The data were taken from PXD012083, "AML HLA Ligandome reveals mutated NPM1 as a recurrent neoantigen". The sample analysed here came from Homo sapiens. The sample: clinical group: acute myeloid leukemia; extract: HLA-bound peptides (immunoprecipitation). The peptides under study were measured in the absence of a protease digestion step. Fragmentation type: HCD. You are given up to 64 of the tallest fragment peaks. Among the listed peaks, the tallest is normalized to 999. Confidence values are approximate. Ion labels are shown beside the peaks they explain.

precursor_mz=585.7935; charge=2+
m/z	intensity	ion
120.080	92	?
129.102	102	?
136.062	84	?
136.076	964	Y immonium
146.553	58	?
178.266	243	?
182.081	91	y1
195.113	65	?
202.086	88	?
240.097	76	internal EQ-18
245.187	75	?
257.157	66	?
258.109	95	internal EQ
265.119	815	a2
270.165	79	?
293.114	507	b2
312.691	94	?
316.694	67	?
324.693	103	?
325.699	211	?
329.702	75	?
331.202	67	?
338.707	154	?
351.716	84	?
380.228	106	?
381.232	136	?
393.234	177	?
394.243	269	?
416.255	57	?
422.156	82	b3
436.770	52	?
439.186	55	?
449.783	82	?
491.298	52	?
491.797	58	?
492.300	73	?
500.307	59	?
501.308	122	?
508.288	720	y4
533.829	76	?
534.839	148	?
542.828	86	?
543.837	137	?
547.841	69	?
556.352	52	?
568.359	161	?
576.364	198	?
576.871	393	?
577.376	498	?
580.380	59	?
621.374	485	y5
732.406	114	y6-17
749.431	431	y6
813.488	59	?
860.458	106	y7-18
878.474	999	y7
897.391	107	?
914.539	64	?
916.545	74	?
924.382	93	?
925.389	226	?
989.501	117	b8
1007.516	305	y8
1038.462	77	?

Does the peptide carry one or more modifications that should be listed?
Negative.

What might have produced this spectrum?
YEEQLGRLY
Confidence: 99%
Runners-up: none close

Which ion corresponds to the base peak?
The annotation at m/z 878.474 is y7, which stands for the last 7 residues (EQLGRLY), charge 1+.